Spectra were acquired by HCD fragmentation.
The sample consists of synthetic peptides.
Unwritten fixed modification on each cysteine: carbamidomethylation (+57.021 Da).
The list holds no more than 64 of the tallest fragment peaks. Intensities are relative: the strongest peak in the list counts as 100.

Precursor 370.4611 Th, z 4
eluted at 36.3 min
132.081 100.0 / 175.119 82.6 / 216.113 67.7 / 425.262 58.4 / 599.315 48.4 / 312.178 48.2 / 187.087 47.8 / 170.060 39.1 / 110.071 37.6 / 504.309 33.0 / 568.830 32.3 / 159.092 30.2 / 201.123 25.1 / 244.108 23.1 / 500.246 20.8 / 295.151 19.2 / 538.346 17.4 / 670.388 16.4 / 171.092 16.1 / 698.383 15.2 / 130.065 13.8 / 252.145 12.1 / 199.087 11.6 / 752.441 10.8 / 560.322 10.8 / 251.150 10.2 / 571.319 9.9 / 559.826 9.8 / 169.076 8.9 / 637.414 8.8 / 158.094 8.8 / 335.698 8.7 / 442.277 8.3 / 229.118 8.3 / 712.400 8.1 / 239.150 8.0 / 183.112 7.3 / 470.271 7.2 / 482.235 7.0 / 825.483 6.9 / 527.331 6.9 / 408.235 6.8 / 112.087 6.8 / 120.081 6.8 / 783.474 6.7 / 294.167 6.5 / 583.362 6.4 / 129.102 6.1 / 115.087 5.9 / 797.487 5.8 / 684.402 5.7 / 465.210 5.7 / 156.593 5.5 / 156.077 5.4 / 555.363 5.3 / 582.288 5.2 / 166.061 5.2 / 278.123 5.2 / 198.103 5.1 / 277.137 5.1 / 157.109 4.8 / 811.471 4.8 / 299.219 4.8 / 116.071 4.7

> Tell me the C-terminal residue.
That is arginine (R).

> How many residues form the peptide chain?
Its length is 12 residues.

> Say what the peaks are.
y1 +R 175.119; y2 +H 312.178; y2++ 156.593; y3 +I 425.262; y4 +I 538.346; y5 +V 637.414; y6 +D 752.441; y8++ +VR 504.309; y9++ +E 568.830; b2 +GW 244.108; y1-H2O 157.109; y1-NH3 158.094; y2-H2O 294.167; y2-NH3 295.151; y3-NH3 408.235; y9-H2O++ 559.826; y9-NH3++ 560.322; a2 216.113; int(VE-CO) 201.123; int(VE) 229.118; int(IH) 251.150; int(VRDV) 470.271; int(EVRD) 500.246; Imm-H 110.071; Imm-R-NH3 112.087; Imm-W 159.092

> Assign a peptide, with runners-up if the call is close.
- GWVEVRDVIIHR (99%)

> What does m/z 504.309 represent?
m/z: 504.309 | Ion: y8++ | Description: the last 8 residues (VRDVIIHR), charge 2+